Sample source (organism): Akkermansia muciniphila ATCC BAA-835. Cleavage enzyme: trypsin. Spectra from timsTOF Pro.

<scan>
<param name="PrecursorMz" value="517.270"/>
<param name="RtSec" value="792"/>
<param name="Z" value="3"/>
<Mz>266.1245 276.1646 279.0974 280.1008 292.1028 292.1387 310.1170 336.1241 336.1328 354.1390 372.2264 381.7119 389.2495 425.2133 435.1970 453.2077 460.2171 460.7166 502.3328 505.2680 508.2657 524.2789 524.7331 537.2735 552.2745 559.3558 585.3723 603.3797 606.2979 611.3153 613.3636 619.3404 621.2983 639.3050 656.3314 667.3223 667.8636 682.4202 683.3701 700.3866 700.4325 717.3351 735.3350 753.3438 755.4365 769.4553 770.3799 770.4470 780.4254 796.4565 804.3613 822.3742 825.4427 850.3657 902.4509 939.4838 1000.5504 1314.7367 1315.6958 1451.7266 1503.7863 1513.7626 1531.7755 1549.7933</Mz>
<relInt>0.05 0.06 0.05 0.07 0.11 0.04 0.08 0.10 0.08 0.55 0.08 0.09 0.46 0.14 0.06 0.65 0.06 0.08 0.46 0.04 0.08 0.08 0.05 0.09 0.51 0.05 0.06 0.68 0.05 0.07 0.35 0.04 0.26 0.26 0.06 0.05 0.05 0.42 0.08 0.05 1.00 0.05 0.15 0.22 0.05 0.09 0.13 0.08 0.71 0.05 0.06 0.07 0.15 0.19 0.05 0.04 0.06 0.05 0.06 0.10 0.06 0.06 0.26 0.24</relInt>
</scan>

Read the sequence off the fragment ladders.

Given a precursor m/z of 517.270 and a charge of 3+, the neutral mass equals 1548.788 Da.

Stepping through the y ions from the C-terminus, beginning from water plus a proton (19.018):
y2 276.1646: +257.1468 = a gap consistent with E + K, or R + T
y3 389.2495: +113.0849 = L/I
y4 502.3328: +113.0833 = L/I
y5 603.3797: +101.0469 = T
y6 700.4325: +97.0528 = P
The gap from the last y ion to the whole peptide (MH+) is 849.36, which corresponds to a gap that this step does not resolve

The b-ion series, read from the N-terminus, with a start of 1.007 (one proton):
b? 354.1390: +353.1317 = a gap that this step does not resolve
b? 453.2077: +99.0687 = V
b? 552.2745: +99.0668 = V
b? 639.3050: +87.0305 = S
b? 753.3438: +114.0388 = N
b? 850.3657: +97.0219 = N(-17.03)

Reading, N- to C-terminus: {353.1317}VVSNN(-17.03)PTLL{257.1468} (unresolved stretches are given as masses). L stands for leucine or isoleucine, which have the same mass.

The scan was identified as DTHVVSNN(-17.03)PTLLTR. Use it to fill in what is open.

The gap of 353.1317 is DTH, calculated 353.134.
The gap of 257.1468 is TR, calculated 257.149.
Whole peptide: calculated 1548.790 Da, measured 1548.788.

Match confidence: 90%
Labelled peaks: 276.1646 is y(2) | 389.2495 is y(3) | 502.3328 is y(4) | 603.3797 is y(5) | 700.4325 is y(6) | 354.1390 is b(3) | 453.2077 is b(4) | 552.2745 is b(5) | 639.3050 is b(6) | 753.3438 is b(7) | 850.3657 is b(8) | 524.7331 is b(10)++ | 372.2264 is y(3)-NH3 | 585.3723 is y(5)-H2O | 682.4202 is y(6)-H2O | 780.4254 is y(7)-NH3 | 1315.6958 is y(12)-H2O | 336.1328 is b(3)-H2O | 435.1970 is b(4)-H2O | 621.2983 is b(6)-H2O | 735.3350 is b(7)-H2O | 425.2133 is a(4) | 524.2789 is a(5) | 611.3153 is a(6) | 822.3742 is a(8) | 1549.7933 is parent